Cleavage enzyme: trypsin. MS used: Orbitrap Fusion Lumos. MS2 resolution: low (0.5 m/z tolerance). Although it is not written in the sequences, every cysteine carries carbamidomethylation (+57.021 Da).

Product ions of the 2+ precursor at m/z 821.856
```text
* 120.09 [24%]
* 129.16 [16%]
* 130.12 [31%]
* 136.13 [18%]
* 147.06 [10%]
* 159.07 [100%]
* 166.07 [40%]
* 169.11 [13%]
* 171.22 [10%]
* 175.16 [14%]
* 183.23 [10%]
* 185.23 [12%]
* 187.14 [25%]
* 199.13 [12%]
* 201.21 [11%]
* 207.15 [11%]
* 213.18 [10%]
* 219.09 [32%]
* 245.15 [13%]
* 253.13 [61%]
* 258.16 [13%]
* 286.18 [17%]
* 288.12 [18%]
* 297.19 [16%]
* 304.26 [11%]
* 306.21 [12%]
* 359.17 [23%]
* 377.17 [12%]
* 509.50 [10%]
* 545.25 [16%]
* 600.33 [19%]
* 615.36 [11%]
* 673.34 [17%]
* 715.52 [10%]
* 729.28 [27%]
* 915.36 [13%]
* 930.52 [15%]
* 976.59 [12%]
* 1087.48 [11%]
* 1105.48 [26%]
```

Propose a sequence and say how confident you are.
M(ox)ASAPAQSTDEWVSF
Confidence: 0.99

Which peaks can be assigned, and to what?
[(166.07, "y1"), (253.13, "y2"), (219.09, "b2"), (306.21, "b3"), (377.17, "b4"), (545.25, "b6"), (673.34, "b7"), (1105.48, "b11"), (201.21, "b2-H2O"), (288.12, "b3-H2O"), (359.17, "b4-H2O"), (1087.48, "b11-H2O"), (159.07, "imm. W")]

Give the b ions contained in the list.
b2, b3, b4, b6, b7 and b11.

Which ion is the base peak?
The identity of the m/z 159.07 peak is imm. W: the immonium ion of tryptophan.

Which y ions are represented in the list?
y1 and y2.